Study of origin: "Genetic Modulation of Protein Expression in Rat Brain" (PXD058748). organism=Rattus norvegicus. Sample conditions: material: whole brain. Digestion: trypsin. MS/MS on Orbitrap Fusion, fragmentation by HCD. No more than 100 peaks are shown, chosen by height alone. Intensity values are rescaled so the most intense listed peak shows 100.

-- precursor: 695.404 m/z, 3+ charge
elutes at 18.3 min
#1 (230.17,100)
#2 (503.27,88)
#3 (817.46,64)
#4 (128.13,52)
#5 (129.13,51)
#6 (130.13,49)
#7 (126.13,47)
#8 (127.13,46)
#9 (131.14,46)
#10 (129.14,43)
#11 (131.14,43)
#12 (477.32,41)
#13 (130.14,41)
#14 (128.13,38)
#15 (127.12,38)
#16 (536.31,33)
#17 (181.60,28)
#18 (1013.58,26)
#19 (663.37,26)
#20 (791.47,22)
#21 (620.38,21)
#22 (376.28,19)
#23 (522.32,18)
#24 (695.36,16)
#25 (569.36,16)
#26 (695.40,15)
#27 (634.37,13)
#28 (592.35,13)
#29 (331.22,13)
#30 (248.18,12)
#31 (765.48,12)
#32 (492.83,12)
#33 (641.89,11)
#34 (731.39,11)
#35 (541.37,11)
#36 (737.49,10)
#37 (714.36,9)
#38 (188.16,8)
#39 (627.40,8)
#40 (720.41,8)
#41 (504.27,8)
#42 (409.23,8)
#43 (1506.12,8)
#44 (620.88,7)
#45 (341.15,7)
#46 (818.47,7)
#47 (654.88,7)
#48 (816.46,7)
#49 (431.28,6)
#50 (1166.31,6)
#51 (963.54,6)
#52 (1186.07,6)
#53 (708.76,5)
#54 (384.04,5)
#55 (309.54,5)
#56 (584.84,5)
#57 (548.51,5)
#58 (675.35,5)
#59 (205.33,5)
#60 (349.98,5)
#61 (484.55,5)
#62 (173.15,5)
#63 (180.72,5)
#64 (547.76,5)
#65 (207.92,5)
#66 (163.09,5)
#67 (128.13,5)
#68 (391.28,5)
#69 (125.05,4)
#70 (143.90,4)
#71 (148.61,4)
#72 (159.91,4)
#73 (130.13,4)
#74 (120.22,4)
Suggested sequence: [TMT6plex]-TGDPNK[TMT6plex]PVPQDTK[TMT6plex]
Match probability: 0.99
PTMs: a TMT 6/10/11-plex tag on the N-terminus, a TMT 6/10/11-plex tag on K6 and a TMT 6/10/11-plex tag on K13
Explained intensity: 76%
Cleavages seen: 10 of 12
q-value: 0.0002
Protein's organism: Rattus norvegicus
Residues whose order the peaks leave open: G2-D3, P4-N5
Peak annotations:
y1 376.28
y2 477.32
y3 592.35
y4 720.41
y5 817.46
y5^2+ 409.23
y7 1013.58
y10^2+ 791.47
b1 331.22
b3 503.27
b5 714.36
b6^2+ 536.31
b7^2+ 584.84
b8^2+ 634.37
parent^3+ 695.40
PQD internal 341.15
PNK[TMT6plex] internal 569.36
PNK[TMT6plex]PV internal 765.48
cleaved tag 230.17
tag reporter 126.13
tag reporter 127.12
tag reporter 127.13
tag reporter 128.13
tag reporter 128.13
tag reporter 128.13
tag reporter 129.13
tag reporter 129.14
tag reporter 130.13
tag reporter 130.13
tag reporter 130.14
tag reporter 131.14
tag reporter 131.14
b3 isotope 504.27
y5 isotope 818.47